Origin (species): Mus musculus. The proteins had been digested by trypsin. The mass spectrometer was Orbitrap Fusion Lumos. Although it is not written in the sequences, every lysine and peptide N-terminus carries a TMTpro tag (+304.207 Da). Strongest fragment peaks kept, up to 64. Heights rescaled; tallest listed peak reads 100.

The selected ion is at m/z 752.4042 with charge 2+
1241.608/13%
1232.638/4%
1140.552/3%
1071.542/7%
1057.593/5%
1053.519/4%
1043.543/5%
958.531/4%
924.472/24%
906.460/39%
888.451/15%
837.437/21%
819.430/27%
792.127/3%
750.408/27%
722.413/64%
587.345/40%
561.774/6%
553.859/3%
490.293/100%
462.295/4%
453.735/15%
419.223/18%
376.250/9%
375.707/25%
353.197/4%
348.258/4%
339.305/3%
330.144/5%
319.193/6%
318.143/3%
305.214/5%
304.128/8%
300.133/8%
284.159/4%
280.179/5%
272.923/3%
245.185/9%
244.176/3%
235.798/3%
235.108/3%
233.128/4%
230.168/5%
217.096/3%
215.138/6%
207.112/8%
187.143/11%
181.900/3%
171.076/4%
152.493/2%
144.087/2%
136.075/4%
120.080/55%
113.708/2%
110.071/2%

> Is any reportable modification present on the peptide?
No, none.

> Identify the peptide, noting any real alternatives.
ANPYSSFSTLL, probability 99%

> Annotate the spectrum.
245.185 = y2, 376.250 = b1, 490.293 = b2, 587.345 = b3, 750.408 = b4, 837.437 = b5, 924.472 = b6, 1071.542 = b7, 819.430 = b5-H2O, 906.460 = b6-H2O, 1053.519 = b7-H2O, 1140.552 = b8-H2O, 1241.608 = b9-H2O, 348.258 = a1, 462.295 = a2, 722.413 = a4, 1043.543 = a7, 187.143 = internal TL-CO, 207.112 = internal SF-CO, 215.138 = internal TL, 217.096 = internal SF-H2O, 235.108 = internal SF, 120.080 = Imm-F, 136.075 = Imm-Y, 305.214 = whole tag

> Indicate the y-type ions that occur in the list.
y2.